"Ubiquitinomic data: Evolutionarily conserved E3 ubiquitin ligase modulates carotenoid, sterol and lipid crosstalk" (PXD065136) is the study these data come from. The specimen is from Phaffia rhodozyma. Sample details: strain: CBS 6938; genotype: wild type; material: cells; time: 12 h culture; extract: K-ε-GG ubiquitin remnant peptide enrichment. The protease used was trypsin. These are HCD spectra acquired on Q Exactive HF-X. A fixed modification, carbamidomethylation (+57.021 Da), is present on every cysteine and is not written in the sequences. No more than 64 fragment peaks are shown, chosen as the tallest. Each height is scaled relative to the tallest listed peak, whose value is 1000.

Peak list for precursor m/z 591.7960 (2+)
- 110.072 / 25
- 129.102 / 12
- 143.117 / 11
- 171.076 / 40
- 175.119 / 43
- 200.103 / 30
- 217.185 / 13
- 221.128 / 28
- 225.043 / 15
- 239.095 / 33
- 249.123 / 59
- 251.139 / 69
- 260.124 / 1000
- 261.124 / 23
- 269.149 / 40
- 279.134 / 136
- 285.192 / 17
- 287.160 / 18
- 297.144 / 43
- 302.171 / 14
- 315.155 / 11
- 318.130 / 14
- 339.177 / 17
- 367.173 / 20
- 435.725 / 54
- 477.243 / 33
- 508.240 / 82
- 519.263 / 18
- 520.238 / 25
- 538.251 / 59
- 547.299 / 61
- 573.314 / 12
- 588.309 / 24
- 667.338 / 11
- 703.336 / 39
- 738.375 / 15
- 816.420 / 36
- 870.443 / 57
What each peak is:
m/z 110.072: imm(H)
m/z 175.119: y1
m/z 339.177: a4
m/z 367.173: b4
m/z 477.243: y8++
m/z 588.309: y5
m/z 703.336: y6
m/z 816.420: y7
Best candidate: TGAHLDGQVER (prob. 90%)
Formula: C48H79N17O18 | Precursor error: -1.2 ppm | Explained intensity: 11% | Bonds covered: 5 of 10 | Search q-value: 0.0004 | Protein match: GTPase-activating protein GYP5 (A0A0F7SMD7) | Species: Phaffia rhodozyma | Residues whose order the peaks leave open: T1-A3, G7-E10